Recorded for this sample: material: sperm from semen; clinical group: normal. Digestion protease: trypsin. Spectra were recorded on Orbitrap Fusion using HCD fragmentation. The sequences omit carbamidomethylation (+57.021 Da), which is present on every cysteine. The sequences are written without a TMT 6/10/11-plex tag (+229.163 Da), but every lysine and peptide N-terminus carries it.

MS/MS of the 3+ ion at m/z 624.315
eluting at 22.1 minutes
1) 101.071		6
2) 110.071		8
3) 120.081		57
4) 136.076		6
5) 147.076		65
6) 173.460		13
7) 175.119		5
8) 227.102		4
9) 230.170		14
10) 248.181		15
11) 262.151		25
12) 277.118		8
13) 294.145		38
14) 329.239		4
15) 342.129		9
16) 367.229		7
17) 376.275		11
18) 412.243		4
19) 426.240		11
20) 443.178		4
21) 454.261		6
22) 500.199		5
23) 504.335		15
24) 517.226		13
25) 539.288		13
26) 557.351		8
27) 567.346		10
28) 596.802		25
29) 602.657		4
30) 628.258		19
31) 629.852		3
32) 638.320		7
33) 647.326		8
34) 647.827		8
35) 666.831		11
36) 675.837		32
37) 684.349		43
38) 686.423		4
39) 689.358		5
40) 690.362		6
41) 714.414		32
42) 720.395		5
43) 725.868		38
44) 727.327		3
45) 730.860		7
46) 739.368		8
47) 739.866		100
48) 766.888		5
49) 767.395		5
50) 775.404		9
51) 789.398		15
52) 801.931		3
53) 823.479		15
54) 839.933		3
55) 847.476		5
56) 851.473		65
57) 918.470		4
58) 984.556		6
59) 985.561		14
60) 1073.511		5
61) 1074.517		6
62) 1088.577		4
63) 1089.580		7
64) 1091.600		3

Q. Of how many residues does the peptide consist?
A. It contains 14 residues.

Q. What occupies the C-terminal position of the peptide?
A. Q = glutamine.

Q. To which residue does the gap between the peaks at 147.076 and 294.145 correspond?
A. Subtraction gives 147.069, which matches the residue mass of phenylalanine (F) (147.068).

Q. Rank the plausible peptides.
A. HSLFHPEDTGQVFQ (0.99)

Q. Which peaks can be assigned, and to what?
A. 101.071: immonium Q, 110.071: immonium H, 120.081: immonium F, 147.076: y1, 227.102: internal-PE, 230.170: whole tag, 277.118: y2-17, 294.145: y2, 342.129: internal-PED, 367.229: b1, 426.240: b5^2, 443.178: internal-PEDT, 454.261: b2, 500.199: internal-PEDTG, 539.288: b7^2, 567.346: b3, 596.802: b8^2, 628.258: internal-PEDTGQ, 638.320: b9-18^2, 647.326: b9^2, 647.827: b9^2 13C, 666.831: b10-18^2, 675.837: b10^2, 686.423: a4, 714.414: b4, 730.860: b11-18^2, 739.866: b11^2, 789.398: b12^2, 823.479: a5, 851.473: b5

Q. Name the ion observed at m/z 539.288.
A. The ion b7^2 accounts for m/z 539.288: the first 7 residues (HSLFHPE), charge 2+.